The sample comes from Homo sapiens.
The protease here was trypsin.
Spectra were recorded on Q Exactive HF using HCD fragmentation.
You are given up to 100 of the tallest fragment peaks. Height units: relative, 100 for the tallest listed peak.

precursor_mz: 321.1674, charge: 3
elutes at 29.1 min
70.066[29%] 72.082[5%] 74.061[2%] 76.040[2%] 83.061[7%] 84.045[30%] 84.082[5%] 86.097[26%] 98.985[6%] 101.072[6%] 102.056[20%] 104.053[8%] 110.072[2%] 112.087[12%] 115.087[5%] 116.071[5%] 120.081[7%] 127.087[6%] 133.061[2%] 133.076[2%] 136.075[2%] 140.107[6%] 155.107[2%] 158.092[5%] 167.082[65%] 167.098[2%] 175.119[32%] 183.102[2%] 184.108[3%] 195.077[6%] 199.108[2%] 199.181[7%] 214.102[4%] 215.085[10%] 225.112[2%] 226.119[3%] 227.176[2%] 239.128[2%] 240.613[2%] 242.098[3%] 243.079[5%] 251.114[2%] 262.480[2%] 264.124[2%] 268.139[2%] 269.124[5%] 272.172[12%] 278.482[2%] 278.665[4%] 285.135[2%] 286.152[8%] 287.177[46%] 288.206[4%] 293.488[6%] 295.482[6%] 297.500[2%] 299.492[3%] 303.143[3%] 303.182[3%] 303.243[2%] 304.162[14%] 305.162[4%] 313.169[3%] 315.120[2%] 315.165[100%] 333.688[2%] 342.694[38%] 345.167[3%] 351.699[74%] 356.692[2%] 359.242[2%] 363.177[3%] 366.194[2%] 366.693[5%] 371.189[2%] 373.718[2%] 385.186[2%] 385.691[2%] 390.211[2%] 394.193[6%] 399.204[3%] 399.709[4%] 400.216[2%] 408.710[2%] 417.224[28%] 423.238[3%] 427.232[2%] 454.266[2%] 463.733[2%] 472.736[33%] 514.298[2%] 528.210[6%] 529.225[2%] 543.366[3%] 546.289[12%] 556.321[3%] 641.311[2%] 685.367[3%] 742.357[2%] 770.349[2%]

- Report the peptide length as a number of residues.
  Number of residues: 7.

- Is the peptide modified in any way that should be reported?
  Negative.

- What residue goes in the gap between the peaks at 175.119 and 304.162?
  Difference 129.043, in line with glutamate (E) (residue mass 129.043).

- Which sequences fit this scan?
  QMERLER
Assignment confidence: high, 98%

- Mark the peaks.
  m/z 175.119: y1 +R
m/z 304.162: y2 +E
m/z 287.177: y4++ +RL
m/z 351.699: y5++ +E
m/z 417.224: y6++ +M
m/z 278.482: y6+++
m/z 394.193: b6++
m/z 158.092: y1-NH3
m/z 286.152: y2-H2O
m/z 400.216: y3-NH3
m/z 556.321: y4-NH3
m/z 278.665: y4-NH3++
m/z 685.367: y5-NH3
m/z 342.694: y5-H2O++
m/z 408.710: y6-NH3++
m/z 242.098: b2-H2O
m/z 243.079: b2-NH3
m/z 264.124: b4-H2O++
m/z 641.311: b5-NH3
m/z 770.349: b6-NH3
m/z 385.186: b6-H2O++
m/z 101.072: a1
m/z 315.165: precursor-H2O+++
m/z 84.045: E-H2O immonium
m/z 86.097: L/I immonium
m/z 102.056: E immonium
m/z 104.053: M immonium
m/z 112.087: R-NH3 immonium